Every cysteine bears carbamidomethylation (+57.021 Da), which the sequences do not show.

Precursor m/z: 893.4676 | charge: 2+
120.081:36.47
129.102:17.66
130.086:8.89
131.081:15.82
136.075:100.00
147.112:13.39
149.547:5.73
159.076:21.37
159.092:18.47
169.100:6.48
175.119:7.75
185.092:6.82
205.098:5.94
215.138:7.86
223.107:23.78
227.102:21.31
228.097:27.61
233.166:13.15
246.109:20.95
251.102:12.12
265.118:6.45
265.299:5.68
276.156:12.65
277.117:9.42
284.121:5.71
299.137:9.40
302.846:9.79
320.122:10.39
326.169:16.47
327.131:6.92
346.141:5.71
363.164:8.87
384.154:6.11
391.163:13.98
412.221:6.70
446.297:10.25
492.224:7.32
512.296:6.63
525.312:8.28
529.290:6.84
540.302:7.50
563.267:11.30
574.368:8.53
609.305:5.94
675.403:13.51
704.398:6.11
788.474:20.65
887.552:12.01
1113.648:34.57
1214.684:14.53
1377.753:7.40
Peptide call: SASYYTPEVLTQSLVK
Confidence: 0.99
Elemental formula: C81H128N18O27 | Theoretical neutral mass: 1784.9196 Da | Error: +0.6 ppm | Explained intensity: 66% | Bonds covered: 10 of 15 | Organism: Proteus mirabilis | Neutral mass: 1784.921 Da | Order not shown by the fragments: S1-A2, P7-E8, T11-Q12, S13-V15
Matched peaks: {"immonium Y": 136.075, "y10": 1113.648, "b3-H2O": 228.097, "int. SY-CO": 223.107, "b2": 159.076, "int. PE": 227.102, "b3": 246.109, "y7": 788.474, "y1-H2O": 129.102, "int. PEV": 326.169, "a2": 131.081, "y11": 1214.684, "b4-H2O": 391.163, "y6": 675.403, "y1": 147.112, "int. SY": 251.102, "y8": 887.552, "y4": 446.297, "int. YY-CO": 299.137, "y1-NH3": 130.086, "int. LT": 215.138, "int. PEVLT": 540.302, "y12": 1377.753, "int. YY": 327.131, "int. YT": 265.118}

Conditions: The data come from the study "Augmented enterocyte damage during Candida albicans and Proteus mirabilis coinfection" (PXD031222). Species listed for the study: Candida albicans and Proteus mirabilis HI4320. Sample details: strain: HI4320; medium: KBM cell culture medium; treatment: none (unconditioned medium); time: 5 h. Enzymatic digestion was performed using trypsin. Source instrument: Q Exactive HF.